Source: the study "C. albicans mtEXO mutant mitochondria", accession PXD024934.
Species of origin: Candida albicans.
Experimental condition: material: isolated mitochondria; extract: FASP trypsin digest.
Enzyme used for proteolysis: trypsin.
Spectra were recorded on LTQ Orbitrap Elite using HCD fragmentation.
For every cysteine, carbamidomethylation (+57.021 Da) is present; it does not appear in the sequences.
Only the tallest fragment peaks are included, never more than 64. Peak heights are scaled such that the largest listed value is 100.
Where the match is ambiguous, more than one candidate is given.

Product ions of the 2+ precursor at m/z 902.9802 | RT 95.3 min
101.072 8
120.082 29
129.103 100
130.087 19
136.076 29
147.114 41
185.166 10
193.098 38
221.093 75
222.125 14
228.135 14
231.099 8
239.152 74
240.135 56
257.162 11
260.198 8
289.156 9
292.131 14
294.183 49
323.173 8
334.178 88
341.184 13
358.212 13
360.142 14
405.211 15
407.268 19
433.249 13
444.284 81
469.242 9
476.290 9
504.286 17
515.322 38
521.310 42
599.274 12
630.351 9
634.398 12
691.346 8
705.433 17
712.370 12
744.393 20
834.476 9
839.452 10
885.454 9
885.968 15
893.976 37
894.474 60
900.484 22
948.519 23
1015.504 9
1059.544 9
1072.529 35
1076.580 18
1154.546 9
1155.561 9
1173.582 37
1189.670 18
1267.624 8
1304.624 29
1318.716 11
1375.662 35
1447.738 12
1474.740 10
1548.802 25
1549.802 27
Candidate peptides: {"QKTEELQNEAINLFK": "99%"}
Mods: none
Calculated mass: 1803.9367 Da
Mass error: +5.1 ppm
Organism: Candida albicans
Measured neutral mass: 1803.946 Da
Stretches of unproven order: Q1-K2
Annotation:
a1 101.072
immonium F 120.082
y1-H2O 129.103
y1-NH3 130.087
y1 147.114
int. IN 228.135
int. TE 231.099
b2-H2O 239.152
b2-NH3 240.135
b2 257.162
y2 294.183
b3-NH3 341.184
b3 358.212
int. TEE 360.142
y3 407.268
b4-H2O 469.242
y4-NH3 504.286
y4 521.310
b5-NH3 599.274
y5 634.398
b12-NH3++ 691.346
y6 705.433
y7 834.476
prec-H2O++ 893.976
prec-NH3++ 894.474
y8 948.519
y9-NH3 1059.544
y9 1076.580
b10-NH3 1154.546
y10 1189.670
b11-NH3 1267.624
y11 1318.716
y12 1447.738
y13 1548.802
y13 isotope 1549.802